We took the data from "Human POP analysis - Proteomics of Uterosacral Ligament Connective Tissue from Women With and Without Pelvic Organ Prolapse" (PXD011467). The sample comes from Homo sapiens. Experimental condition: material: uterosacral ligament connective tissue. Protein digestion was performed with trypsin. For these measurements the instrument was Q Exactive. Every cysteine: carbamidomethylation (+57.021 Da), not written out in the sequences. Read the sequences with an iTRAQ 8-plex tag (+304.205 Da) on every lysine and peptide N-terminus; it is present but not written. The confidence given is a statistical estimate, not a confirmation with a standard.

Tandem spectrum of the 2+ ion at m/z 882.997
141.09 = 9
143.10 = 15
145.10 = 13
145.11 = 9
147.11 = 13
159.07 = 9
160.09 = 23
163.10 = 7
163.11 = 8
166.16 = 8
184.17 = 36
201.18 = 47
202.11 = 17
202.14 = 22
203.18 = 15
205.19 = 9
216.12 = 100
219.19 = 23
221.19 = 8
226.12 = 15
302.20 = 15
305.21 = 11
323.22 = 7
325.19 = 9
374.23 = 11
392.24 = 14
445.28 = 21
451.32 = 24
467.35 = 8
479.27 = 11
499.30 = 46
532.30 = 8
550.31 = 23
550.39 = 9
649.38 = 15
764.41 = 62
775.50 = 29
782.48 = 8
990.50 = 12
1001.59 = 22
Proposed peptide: SSAVDPEPQVK, 0.99
Modified residues: only the fixed ones | Intensity explained: 31% | Neutral mass: 1763.979 Da | Stretches of unproven order: P6-E7, P8-Q9
Ion assignments: {"internal PQV": 325.19, "b1": 392.24, "y1": 451.32, "b2": 479.27, "b3-18": 532.30, "b3": 550.31, "y2": 550.39, "b4": 649.38, "b5": 764.41, "y4": 775.50, "b7": 990.50, "y6": 1001.59}